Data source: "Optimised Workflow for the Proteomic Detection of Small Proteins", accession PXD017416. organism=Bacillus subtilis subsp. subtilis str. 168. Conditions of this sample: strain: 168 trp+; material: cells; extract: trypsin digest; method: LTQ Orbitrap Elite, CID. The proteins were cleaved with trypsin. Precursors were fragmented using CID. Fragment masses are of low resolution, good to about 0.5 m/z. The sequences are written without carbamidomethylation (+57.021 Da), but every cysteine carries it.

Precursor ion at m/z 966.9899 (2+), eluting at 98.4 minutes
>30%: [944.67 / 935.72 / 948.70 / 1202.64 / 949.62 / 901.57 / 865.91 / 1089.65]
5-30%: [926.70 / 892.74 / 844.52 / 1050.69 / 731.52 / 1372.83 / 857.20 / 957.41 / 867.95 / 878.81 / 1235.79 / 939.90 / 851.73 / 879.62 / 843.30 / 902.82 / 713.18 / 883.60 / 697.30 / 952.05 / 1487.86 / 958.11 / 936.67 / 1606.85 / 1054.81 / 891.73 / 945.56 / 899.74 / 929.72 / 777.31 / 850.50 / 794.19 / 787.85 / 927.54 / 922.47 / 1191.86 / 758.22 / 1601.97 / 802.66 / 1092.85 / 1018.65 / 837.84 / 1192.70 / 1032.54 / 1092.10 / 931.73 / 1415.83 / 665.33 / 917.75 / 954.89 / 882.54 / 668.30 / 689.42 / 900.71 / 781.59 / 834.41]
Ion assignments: {"731.52": "y7", "844.52": "y8", "865.91": "b16^2", "867.95": "y16^2", "901.57": "b17^2", "917.75": "y17^2", "958.11": "p-18^2", "1054.81": "y10", "1089.65": "b10", "1191.86": "y11", "1192.70": "y11 isotope", "1202.64": "b11", "1372.83": "b13", "1487.86": "b14", "1601.97": "b15", "1606.85": "y15"}
Sequences that fit:
1. VVQDGNEHPIIGLDNEAL | 99%
PTMs: none
Molecular formula: C83H133N23O30
Calculated monoisotopic mass: 1931.9589 Da
Error: +3.3 ppm
Backbone bonds with an ion: 12 of 17
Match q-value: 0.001
Observed mass: 1931.965 Da
Cleavage: one end was not made by the enzyme
Stretches of unproven order: D4-E7, P9-I10, G12-L13